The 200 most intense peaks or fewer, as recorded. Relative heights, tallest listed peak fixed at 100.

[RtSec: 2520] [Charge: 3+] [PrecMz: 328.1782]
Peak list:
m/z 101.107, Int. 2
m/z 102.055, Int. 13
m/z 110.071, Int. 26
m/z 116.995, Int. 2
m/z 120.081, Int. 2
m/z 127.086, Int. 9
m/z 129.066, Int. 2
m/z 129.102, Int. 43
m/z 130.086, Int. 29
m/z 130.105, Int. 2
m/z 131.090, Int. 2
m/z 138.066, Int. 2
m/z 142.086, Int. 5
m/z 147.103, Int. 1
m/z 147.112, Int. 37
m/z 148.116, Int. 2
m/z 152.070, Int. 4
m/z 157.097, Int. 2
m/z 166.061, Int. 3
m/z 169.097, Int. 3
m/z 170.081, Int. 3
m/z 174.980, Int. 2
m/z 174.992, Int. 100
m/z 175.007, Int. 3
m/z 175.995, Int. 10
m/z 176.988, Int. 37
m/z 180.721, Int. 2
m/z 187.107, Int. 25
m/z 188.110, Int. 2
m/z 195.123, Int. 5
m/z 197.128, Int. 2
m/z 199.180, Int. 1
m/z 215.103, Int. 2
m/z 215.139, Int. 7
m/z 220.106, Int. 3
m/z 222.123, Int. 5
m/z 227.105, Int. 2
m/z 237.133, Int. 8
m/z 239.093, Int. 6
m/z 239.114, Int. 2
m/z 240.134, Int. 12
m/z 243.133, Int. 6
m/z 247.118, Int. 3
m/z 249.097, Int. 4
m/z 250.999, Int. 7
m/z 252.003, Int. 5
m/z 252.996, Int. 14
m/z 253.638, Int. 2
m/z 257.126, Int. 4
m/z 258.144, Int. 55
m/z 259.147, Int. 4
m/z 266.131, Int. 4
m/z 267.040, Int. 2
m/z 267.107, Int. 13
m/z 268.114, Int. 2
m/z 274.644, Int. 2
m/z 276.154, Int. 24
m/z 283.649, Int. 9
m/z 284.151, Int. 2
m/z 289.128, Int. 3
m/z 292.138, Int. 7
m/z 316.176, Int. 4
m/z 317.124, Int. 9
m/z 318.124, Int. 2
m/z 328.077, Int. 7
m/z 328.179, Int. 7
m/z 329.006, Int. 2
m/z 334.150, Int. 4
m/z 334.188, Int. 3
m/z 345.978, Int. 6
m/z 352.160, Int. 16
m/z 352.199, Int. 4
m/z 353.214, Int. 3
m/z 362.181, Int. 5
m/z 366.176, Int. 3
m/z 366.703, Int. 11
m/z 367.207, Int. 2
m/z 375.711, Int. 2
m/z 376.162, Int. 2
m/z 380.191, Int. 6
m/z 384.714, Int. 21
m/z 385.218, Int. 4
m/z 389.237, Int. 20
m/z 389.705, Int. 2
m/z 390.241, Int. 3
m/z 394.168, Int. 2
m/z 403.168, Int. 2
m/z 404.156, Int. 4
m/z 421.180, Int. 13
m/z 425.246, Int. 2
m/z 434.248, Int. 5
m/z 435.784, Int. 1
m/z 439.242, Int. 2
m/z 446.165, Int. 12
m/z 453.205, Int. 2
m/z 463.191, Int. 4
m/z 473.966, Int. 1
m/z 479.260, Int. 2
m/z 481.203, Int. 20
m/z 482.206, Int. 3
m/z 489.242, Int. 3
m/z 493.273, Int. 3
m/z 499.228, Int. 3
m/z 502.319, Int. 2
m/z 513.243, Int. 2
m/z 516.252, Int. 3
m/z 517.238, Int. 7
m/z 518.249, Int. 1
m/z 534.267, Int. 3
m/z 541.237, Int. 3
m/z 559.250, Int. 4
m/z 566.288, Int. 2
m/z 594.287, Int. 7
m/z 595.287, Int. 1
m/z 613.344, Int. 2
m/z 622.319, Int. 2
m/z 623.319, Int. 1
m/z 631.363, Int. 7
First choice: DVHELLEK 0.99
Elemental formula: C43H71N11O15
Theoretical neutral mass: 981.5131 Da
Precursor error: -0.3 ppm
Matched intensity: 48%
Bonds covered: 7 of 7
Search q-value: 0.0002
Species: Marchantia polymorpha
Fragment ions:
- 101.11: Imm-K
- 102.06: Imm-E
- 110.07: Imm-H
- 129.10: y(1)-H2O
- 130.09: y(1)-NH3
- 130.11: y(1)-H2O+i
- 131.09: y(1)-NH3+i
- 147.11: y(1)
- 148.12: y(1)+i
- 187.11: a(2)
- 188.11: a(2)+i
- 195.12: y(3)^2
- 215.10: b(2)
- 258.14: y(2)-H2O
- 259.15: y(2)-H2O+i
- 276.15: y(2)
- 328.18: prec^3
- 334.15: b(3)-H2O
- 352.16: b(3)
- 362.18: internal HEL-H2O
- 366.18: internal VHE
- 375.71: y(6)-H2O^2
- 380.19: internal HEL
- 384.71: y(6)^2
- 385.22: y(6)^2+i
- 389.24: y(3)
- 390.24: y(3)+i
- 425.25: y(7)-H2O^2
- 434.25: y(7)^2
- 453.21: a(4)
- 463.19: b(4)-H2O
- 479.26: internal VHEL
- 481.20: b(4)
- 482.21: b(4)+i
- 493.27: internal HELL
- 502.32: y(4)
- 566.29: a(5)
- 594.29: b(5)
- 595.29: b(5)+i
- 631.36: y(5)

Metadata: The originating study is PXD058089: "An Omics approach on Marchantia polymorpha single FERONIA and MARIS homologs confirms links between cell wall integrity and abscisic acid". The sample is from Marchantia polymorpha. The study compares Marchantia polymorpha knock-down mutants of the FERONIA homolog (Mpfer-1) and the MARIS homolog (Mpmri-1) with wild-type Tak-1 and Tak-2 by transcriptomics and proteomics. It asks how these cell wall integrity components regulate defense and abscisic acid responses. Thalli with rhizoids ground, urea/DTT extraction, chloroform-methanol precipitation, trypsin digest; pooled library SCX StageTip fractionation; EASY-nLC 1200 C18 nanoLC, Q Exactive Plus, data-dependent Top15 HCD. The sample: run type: fraction series; material: thallus with rhizoids; pooled conditions: Tak-1, Tak-2, Mpfer-1, Mpmri-1; extract: strong cation exchange fractionation; fraction: SCX fraction 6. Proteolytic enzyme: trypsin. MS2 spectra: HCD, acquired on Q Exactive Plus.